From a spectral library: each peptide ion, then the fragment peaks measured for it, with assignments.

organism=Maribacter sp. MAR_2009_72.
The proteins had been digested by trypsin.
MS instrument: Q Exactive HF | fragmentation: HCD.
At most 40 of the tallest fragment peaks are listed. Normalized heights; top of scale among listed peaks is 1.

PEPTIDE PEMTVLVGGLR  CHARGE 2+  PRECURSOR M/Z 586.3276
86.097 (rel. 0.45) = L/I immonium
102.055 (rel. 0.05) = E immonium
104.053 (rel. 0.06) = M immonium
117.102 (rel. 0.04)
120.081 (rel. 0.13)
129.102 (rel. 0.09)
136.076 (rel. 0.08)
175.119 (rel. 0.13) = y1
199.108 (rel. 0.62) = a2
199.180 (rel. 0.05)
201.123 (rel. 0.06) = internal TV
227.103 (rel. 1.00) = b2
227.174 (rel. 0.04)
228.134 (rel. 0.08) = internal GGL
233.096 (rel. 0.04) = internal MT
340.187 (rel. 0.05)
358.143 (rel. 0.22) = b3
385.219 (rel. 0.05) = y4-17
402.246 (rel. 0.25) = y4
441.180 (rel. 0.16) = b4-18
459.190 (rel. 0.12) = b4
488.291 (rel. 0.06)
501.315 (rel. 0.32) = y5
530.263 (rel. 0.06) = a5
540.248 (rel. 0.07) = b5-18
554.270 (rel. 0.05)
558.256 (rel. 0.04) = b5
561.339 (rel. 0.04)
577.325 (rel. 0.05) = precursor-18(2+)
614.398 (rel. 0.58) = y6
674.418 (rel. 0.04)
683.317 (rel. 0.07)
713.467 (rel. 0.35) = y7
782.388 (rel. 0.04)
814.515 (rel. 0.54) = y8
863.405 (rel. 0.06)
888.518 (rel. 0.06)
945.555 (rel. 0.73) = y9
1056.586 (rel. 0.05) = y10-18
1074.598 (rel. 0.25) = y10
Assignment confidence: 0.99

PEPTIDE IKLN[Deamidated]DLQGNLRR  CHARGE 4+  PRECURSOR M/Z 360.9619
101.071 (rel. 0.07) = Q immonium
104.053 (rel. 0.11)
110.071 (rel. 0.07)
112.087 (rel. 0.09) = R-17 immonium
120.081 (rel. 1.00)
129.102 (rel. 0.53)
130.086 (rel. 0.07)
143.118 (rel. 0.42)
147.113 (rel. 0.26)
158.092 (rel. 0.07) = y1-17
171.112 (rel. 0.07)
175.119 (rel. 0.56) = y1
191.117 (rel. 0.08)
242.186 (rel. 0.07) = b2
253.093 (rel. 0.14)
288.202 (rel. 0.28)
303.660 (rel. 0.09)
308.188 (rel. 0.40) = y5(2+)
314.193 (rel. 0.08) = y2-17
352.168 (rel. 0.10)
359.240 (rel. 0.75)
363.211 (rel. 0.09)
363.703 (rel. 0.48) = y6-17(2+)
372.216 (rel. 0.48) = y6(2+)
411.241 (rel. 0.08)
428.760 (rel. 0.14) = y7(2+)
436.230 (rel. 0.09)
437.574 (rel. 0.08)
454.228 (rel. 0.07)
469.254 (rel. 0.18)
472.237 (rel. 0.15) = internal KLN[Deamidated]D
476.216 (rel. 0.16)
486.273 (rel. 0.08) = y8(2+)
506.308 (rel. 0.43)
543.785 (rel. 0.11) = y9(2+)
551.257 (rel. 0.44)
575.285 (rel. 0.11)
578.263 (rel. 0.08)
585.325 (rel. 0.14) = b5
600.328 (rel. 0.12) = y10(2+)
Assignment confidence: 0.98

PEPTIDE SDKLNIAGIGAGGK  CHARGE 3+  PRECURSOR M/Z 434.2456
101.071 (rel. 0.05) = internal AG-28
129.066 (rel. 0.06) = internal AG
129.102 (rel. 0.35) = y1-18
130.086 (rel. 0.06) = y1-17
143.118 (rel. 0.15) = internal GI-28
147.113 (rel. 0.09) = y1
171.113 (rel. 0.06) = internal GI
186.124 (rel. 0.05) = y2-18
187.144 (rel. 0.12)
203.066 (rel. 0.04) = b2
204.134 (rel. 0.16) = y2
213.383 (rel. 0.07)
215.138 (rel. 0.04)
228.134 (rel. 0.11) = internal LN
243.109 (rel. 0.06) = internal GAGG
244.166 (rel. 0.08)
261.156 (rel. 0.35) = y3
311.170 (rel. 0.04)
313.150 (rel. 0.04) = b3-18
313.679 (rel. 0.07)
322.193 (rel. 0.13)
328.198 (rel. 0.04)
332.193 (rel. 0.14) = y4
354.177 (rel. 0.05)
385.220 (rel. 0.04)
389.214 (rel. 0.84) = y5
426.233 (rel. 0.14) = b4-18
428.179 (rel. 0.06)
444.245 (rel. 0.09) = b4
502.300 (rel. 0.15) = y6
541.264 (rel. 0.11) = b5-17
558.288 (rel. 0.53) = b5
559.319 (rel. 1.00) = y7
629.324 (rel. 0.05)
630.354 (rel. 0.26) = y8
643.376 (rel. 0.06) = a6
653.320 (rel. 0.13)
654.339 (rel. 0.09) = b6-17
671.371 (rel. 0.39) = b6
799.431 (rel. 0.11) = b8
Assignment confidence: 0.99

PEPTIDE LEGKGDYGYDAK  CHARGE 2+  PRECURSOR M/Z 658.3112
129.102 (rel. 1.00) = y1-18
130.086 (rel. 0.15) = y1-17
136.075 (rel. 0.09) = Y immonium
147.113 (rel. 0.30) = y1
186.123 (rel. 0.55) = internal GK
197.127 (rel. 0.04)
200.139 (rel. 0.09) = y2-18
215.139 (rel. 0.56) = a2
218.150 (rel. 0.85) = y2
243.133 (rel. 0.31) = b2
297.156 (rel. 0.08)
300.154 (rel. 0.06) = b3
315.164 (rel. 0.05) = y3-18
325.147 (rel. 0.04)
333.176 (rel. 0.16) = y3
358.173 (rel. 0.07) = internal GKGD
496.235 (rel. 0.05) = y4
508.737 (rel. 0.08) = y9(2+)
537.247 (rel. 0.44) = y10(2+)
553.261 (rel. 0.14) = y5
592.762 (rel. 0.28) = y11-18(2+)
600.296 (rel. 0.10) = b6
601.769 (rel. 0.17) = y11(2+)
618.788 (rel. 0.05)
640.297 (rel. 0.05)
640.788 (rel. 0.05)
649.304 (rel. 0.04) = precursor-18(2+)
671.223 (rel. 0.05)
716.324 (rel. 0.30) = y6
741.311 (rel. 0.04)
831.348 (rel. 0.10) = y7
856.345 (rel. 0.20)
870.350 (rel. 0.04)
888.371 (rel. 0.82) = y8
927.385 (rel. 0.07)
985.377 (rel. 0.05)
1016.469 (rel. 0.06) = y9
1073.485 (rel. 0.46) = y10
1098.472 (rel. 0.17) = b10
1202.518 (rel. 0.05)
Assignment confidence: 0.99